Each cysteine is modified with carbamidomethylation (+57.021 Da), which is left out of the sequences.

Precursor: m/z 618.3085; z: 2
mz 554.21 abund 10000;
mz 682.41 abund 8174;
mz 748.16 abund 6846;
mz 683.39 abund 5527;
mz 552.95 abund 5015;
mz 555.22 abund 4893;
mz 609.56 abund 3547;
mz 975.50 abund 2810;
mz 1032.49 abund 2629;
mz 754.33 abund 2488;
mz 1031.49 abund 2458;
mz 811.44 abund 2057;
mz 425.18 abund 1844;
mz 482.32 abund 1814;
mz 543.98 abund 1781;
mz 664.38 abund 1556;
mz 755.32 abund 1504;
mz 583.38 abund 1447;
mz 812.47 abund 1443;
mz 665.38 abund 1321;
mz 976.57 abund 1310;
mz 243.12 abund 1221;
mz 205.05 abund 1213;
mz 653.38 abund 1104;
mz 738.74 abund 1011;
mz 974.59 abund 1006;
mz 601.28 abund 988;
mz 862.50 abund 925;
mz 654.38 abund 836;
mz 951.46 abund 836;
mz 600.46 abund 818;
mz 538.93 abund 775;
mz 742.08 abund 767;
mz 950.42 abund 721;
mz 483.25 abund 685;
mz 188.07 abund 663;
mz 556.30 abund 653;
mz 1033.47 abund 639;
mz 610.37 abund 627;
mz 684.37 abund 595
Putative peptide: WVPVTVEGYW (prob. 0.99)
Modifications: none
Calculated mass: 1234.6023 Da
Matched intensity: 53%
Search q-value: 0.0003
Measured neutral mass: 1234.602 Da
Residues whose order the peaks leave open: W1-V2, P3-V4, G8-Y9
Annotated peaks:
- 205.05: y1
- 425.18: y3
- 554.21: y4
- 653.38: y5
- 754.33: y6
- 950.42: y8
- 482.32: b4
- 583.38: b5
- 682.41: b6
- 811.44: b7
- 1031.49: b9
- 188.07: y1-NH3
- 664.38: b6-H2O
- 609.56: precursor-H2O++
- 483.25: b4 iso1
- 555.22: y4 iso1
- 755.32: y6 iso1

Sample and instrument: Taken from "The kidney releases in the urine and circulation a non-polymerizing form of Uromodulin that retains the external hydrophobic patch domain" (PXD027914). The sample originates from Homo sapiens. Sample conditions: method: Orbitrap Fusion Lumos, chymotrypsin digest, CID. The peptides come from proteins digested with chymotrypsin. Fragment ions were generated by CID. Low-resolution MS/MS; allow 0.5 m/z on fragment masses.